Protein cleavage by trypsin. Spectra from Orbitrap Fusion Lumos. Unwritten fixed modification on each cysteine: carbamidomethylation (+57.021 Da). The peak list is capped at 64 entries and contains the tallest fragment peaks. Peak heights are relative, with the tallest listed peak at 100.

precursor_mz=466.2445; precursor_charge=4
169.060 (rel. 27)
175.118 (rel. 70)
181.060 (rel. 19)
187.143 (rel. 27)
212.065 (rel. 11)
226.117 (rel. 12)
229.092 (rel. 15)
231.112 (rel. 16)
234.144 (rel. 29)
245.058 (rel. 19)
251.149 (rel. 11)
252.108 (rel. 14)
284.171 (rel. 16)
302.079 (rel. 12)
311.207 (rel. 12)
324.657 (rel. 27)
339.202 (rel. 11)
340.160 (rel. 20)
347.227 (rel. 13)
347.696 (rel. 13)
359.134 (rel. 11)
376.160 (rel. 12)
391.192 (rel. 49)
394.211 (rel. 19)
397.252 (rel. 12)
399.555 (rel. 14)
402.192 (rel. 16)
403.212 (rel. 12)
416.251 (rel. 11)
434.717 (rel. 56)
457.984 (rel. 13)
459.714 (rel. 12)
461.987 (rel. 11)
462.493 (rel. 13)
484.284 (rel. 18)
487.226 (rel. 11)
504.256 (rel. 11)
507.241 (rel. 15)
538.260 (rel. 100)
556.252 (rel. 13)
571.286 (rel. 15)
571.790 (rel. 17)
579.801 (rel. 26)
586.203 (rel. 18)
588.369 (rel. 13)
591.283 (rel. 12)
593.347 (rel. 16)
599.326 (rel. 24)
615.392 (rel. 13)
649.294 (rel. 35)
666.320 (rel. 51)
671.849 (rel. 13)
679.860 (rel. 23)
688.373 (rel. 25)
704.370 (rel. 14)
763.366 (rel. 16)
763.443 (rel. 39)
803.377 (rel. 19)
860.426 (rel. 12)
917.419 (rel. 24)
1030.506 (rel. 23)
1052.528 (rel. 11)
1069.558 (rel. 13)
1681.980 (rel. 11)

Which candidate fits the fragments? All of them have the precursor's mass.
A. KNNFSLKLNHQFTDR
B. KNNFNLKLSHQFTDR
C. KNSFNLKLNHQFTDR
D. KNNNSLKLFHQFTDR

Candidate A: KNNFSLKLNHQFTDR. Match counts for b and y ions: 14 for A, 9 for B, 12 for C and 7 for D.

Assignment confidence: 99%
Peak assignments:
ion	m/z
y1	175.118
y3	391.192
y4	538.260
y5	666.320
y6	803.377
y6 2+	402.192
y7	917.419
y8	1030.506
y9 2+	579.801
y11 2+	679.860
b4	504.256
b5	591.283
b6	704.370
b10 3+	399.555
y5-NH3	649.294
y5-H2O 2+	324.657
y8-NH3 2+	507.241
y9-NH3 2+	571.286
b2-NH3	226.117
b3-NH3	340.160
b4-NH3	487.226
precursor-NH3 4+	461.987
NN internal	229.092
NH internal	252.108
NNF internal	376.160
y9-NH3 2+ 13C	571.790